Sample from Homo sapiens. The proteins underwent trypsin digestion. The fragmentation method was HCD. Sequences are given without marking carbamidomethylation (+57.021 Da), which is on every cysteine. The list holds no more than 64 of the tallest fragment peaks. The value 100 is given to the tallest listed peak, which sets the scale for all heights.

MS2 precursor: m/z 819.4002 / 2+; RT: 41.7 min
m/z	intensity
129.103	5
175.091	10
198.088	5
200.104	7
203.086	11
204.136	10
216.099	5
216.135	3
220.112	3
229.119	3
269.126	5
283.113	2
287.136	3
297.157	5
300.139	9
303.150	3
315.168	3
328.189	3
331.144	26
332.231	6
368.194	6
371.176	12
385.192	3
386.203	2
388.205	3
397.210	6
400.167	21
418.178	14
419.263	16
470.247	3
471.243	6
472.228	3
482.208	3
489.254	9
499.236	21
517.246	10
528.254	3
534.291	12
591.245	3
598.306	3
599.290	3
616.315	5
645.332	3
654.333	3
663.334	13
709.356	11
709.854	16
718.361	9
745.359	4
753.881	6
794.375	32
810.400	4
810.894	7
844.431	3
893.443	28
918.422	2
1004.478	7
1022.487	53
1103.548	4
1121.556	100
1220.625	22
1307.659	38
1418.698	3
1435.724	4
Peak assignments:
129.103  y1-H2O
175.091  a2
198.088  int(QS-H2O)
200.104  int(AQ)
203.086  b2
204.136  y2
216.099  int(QS)
216.135  int(SK)
229.119  int(VE)
269.126  int(AQS-H2O)
287.136  int(AQS)
297.157  int(QSV-H2O)
303.150  a3
315.168  int(QSV)
328.189  int(VVE)
331.144  b3
332.231  y3
386.203  int(AQSV)
400.167  b4-H2O
418.178  b4
419.263  y4
489.254  a5
499.236  b5-H2O
517.246  b5
534.291  y5
598.306  b6-H2O
599.290  b6-NH3
616.315  b6
654.333  y12++
663.334  y6
709.356  y13-H2O++
709.854  y13-NH3++
718.361  y13++
745.359  b7
753.881  y14++
794.375  y7
810.400  precursor-H2O++
810.894  precursor-NH3++
844.431  b8
893.443  y8
1004.478  y9-H2O
1022.487  y9
1103.548  y10-H2O
1121.556  y10
1220.625  y11
1307.659  y12
1418.698  y13-NH3
1435.724  y13
Possible peptides:
  MAQSVVEVMEDSKGK [secure, 99%]
Modified residues: none; Calculated mass: 1636.7800 Da; Precursor mass error: +3.5 ppm; Taxon: Homo sapiens; Precursor neutral mass: 1636.786 Da; Order not shown by the fragments: G14-K15